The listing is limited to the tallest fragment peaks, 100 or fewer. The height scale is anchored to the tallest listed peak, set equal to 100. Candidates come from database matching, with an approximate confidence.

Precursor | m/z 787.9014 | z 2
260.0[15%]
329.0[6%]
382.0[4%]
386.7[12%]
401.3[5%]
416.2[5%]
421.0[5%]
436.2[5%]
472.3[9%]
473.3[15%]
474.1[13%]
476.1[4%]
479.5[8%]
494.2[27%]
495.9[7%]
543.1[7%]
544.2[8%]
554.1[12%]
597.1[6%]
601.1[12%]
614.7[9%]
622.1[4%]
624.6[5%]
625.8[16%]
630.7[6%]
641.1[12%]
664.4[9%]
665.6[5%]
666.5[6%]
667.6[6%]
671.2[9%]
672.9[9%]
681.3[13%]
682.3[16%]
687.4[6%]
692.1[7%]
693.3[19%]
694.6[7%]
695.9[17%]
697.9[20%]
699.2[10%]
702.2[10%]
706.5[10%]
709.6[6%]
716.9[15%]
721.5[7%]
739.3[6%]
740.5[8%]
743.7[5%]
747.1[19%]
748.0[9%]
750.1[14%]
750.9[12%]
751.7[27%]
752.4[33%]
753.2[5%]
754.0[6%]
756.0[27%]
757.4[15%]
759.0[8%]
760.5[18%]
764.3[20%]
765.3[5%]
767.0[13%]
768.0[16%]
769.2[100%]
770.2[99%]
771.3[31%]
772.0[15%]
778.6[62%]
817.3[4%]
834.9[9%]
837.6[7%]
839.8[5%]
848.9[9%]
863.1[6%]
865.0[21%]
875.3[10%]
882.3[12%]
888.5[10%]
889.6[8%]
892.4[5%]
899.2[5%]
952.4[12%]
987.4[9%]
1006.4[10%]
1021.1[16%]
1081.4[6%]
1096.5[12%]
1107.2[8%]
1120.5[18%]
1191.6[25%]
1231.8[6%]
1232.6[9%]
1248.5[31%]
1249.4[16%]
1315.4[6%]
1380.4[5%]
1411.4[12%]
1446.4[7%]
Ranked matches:
* AAAIGANNQAAQSM[Oxidation]LK - 99%
PTMs: oxidation on M14 | Formula: C64H111N21O23S | Monoisotopic mass: 1573.7882 Da | Precursor mass error: +0.0 ppm | Cleavages seen: 12 of 15 | Protein match: Proteasome subunit alpha type (KP509_04G045700, A0A8T2USL2) | Location: 161-176 | Protein's organism: Ceratopteris richardii | Order not fixed by the main ion series: A11-Q12, S13-M14, L15-K16
Explained peaks:
mz,ion
260.0,y(2) +LK
494.2,y(4) +SM[Oxidation]
693.3,y(6) +AQ
764.3,y(7) +A
892.4,y(8) +Q
1006.4,y(9) +N
1120.5,y(10) +N
1191.6,y(11) +A
1248.5,y(12) +G
681.3,y(13)²⁺ +I
716.9,y(14)²⁺ +A
752.4,y(15)²⁺ +A
882.3,b(10)
1081.4,b(12) +AQ
1315.4,b(14) +SM[Oxidation]
875.3,y(8)-NH3
778.6,precursor-H2O²⁺
765.3,y(7) 13C
1249.4,y(12) 13C

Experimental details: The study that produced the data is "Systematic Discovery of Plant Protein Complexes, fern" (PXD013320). The biological material was derived from Ceratopteris richardii. Recorded for this sample: run type: fraction series; material: frond extract; extract: native extract, size exclusion chromatography. enzyme=trypsin. Tandem mass spectra were obtained on Orbitrap Fusion. MS2 resolution: low (0.5 m/z tolerance).